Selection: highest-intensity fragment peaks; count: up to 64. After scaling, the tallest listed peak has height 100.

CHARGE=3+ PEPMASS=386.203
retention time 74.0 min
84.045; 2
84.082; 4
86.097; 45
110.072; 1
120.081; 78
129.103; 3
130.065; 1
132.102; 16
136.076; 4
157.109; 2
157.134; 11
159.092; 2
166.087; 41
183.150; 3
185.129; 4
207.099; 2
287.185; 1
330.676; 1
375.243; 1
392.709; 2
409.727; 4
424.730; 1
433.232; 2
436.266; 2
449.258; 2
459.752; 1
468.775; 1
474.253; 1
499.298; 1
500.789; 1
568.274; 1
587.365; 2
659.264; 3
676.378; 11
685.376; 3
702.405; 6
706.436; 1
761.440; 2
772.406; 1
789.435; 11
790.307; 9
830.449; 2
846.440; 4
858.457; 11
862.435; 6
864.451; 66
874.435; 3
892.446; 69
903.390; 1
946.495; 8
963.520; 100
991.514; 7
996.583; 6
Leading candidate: RLFRESCVF
Assignment confidence: 99%
Not ruled out: none found
Modifications: none
Share of listed intensity explained: 76%
Bond coverage: 5 of 8
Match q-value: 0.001
Precursor neutral mass: 1155.587 Da
Residues the ladder does not order: R1-R4
Peak labels:
84.045; 2 immonium E-18
84.082; 4 unknown
86.097; 45 immonium L/I
110.072; 1 unknown
120.081; 78 immonium F
129.103; 3 unknown
130.065; 1 unknown
132.102; 16 unknown
136.076; 4 unknown
157.109; 2 unknown
157.134; 11 unknown
159.092; 2 unknown
166.087; 41 y1
183.150; 3 unknown
185.129; 4 unknown
207.099; 2 unknown
287.185; 1 b4^2
330.676; 1 unknown
375.243; 1 unknown
392.709; 2 unknown
409.727; 4 unknown
424.730; 1 unknown
433.232; 2 unknown
436.266; 2 unknown
449.258; 2 unknown
459.752; 1 unknown
468.775; 1 unknown
474.253; 1 unknown
499.298; 1 unknown
500.789; 1 unknown
568.274; 1 unknown
587.365; 2 unknown
659.264; 3 unknown
676.378; 11 unknown
685.376; 3 b5-17
702.405; 6 b5
706.436; 1 unknown
761.440; 2 a6
772.406; 1 b6-17
789.435; 11 b6
790.307; 9 unknown
830.449; 2 unknown
846.440; 4 unknown
858.457; 11 unknown
862.435; 6 unknown
864.451; 66 a7
874.435; 3 b7-18
892.446; 69 b7
903.390; 1 unknown
946.495; 8 unknown
963.520; 100 a8
991.514; 7 b8
996.583; 6 unknown

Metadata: Species sampled: Homo sapiens. Sample details: material: ovarian tumor tissue; clinical group: high-grade serous ovarian carcinoma; extract: MHC class I immunoprecipitated peptides (W6/32). Keep in mind that nobody digested this sample with a protease before measuring it. Spectra were acquired on Q Exactive HF.